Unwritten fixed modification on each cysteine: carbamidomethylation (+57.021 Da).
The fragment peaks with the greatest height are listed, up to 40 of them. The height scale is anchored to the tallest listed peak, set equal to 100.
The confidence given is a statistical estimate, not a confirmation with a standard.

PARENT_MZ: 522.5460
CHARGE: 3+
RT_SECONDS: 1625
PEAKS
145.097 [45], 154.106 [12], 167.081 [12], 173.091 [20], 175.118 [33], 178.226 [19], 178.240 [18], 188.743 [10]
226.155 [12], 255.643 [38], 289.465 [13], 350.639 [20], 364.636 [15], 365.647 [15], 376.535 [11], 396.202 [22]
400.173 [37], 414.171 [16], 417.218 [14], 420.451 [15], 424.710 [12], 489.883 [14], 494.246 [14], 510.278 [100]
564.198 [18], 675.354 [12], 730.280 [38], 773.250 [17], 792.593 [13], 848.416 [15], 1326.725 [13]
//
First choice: VPS[Phospho]EAPS[Phospho]PMPTHR
Probability correct: 0.90
Molecular formula: C60H98N18O25P2S | Precursor error: +1.0 ppm | Explained intensity: 40% | Backbone bonds with an ion: 3 of 12 | Observed mass: 1564.616 Da | Order taken from the database: V1-A5, P6-M9, P10-H12
Fragment annotation: 175.118 y1, 255.643 y4^2+, 396.202 y3-17, 489.883 precursor-98^3+, 510.278 y4, 564.198 b5, 730.280 b7-98

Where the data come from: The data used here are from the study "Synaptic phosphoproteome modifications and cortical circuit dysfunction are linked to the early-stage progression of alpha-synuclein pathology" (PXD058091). Organism(s): Mus musculus. Experimental condition: strain: C57; material: sensorimotor cortex homogenate; treatment: alpha-synuclein preformed fibrils; time: 3 months post-injection; extract: phosphopeptide enrichment (PolyMAC). Protease for the digest: trypsin. The instrument was Orbitrap Fusion Lumos, and the fragmentation method was HCD.